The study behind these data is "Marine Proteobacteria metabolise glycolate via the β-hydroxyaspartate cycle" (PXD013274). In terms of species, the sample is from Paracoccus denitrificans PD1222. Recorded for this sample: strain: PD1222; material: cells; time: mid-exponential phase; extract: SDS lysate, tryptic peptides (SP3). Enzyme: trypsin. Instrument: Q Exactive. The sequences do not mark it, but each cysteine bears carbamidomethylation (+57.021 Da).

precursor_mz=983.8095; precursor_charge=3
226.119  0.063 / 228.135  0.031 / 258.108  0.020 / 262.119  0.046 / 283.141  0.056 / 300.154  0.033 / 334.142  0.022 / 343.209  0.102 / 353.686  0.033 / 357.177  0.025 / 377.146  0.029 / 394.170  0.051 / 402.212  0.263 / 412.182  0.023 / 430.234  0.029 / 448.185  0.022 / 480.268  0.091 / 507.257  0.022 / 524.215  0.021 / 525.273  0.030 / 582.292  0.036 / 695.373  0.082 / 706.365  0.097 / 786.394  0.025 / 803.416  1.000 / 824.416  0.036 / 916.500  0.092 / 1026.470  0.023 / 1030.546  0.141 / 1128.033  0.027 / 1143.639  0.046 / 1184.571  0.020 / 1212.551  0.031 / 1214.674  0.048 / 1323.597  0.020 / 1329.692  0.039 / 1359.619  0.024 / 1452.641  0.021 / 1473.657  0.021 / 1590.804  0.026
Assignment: VAEGPQIESDWFNFDALNIPPEHPAR, probability 0.99
Mods: none | Chemical formula: C134H193N35O41 | Calculated mass: 2948.4093 Da | Error: -0.9 ppm | Share of listed intensity explained: 92% | Residues whose order the peaks leave open: V1-E3, P5-Q6, S9-D10, A16-L17, P21-E22, P24-R26
Peak assignments: 803.416: y7 | 402.212: y7^2+ | 1030.546: y9 | 343.209: y3 | 706.365: y6 | 916.500: y8 | 480.268: y4 | 695.373: b7 | 226.119: int PQ | 283.141: int GPQ | 1214.674: y11 | 262.119: int FN | 1329.692: y12 | 824.416: b8 | 582.292: b6 | 353.686: y6^2+ | 300.154: b3 | 228.135: int LN | 1212.551: b11 | 377.146: int NFD | 1128.033: y19^2+ | 1590.804: y14 | 357.177: b4 | 786.394: y7-NH3 | 1359.619: b12 | 1026.470: b10 | 412.182: int EGPQ | 448.185: int NFDA | 334.142: int FDA | 524.215: int FNFD | 1473.657: b13 | 258.108: int AEG | 1184.571: y20^2+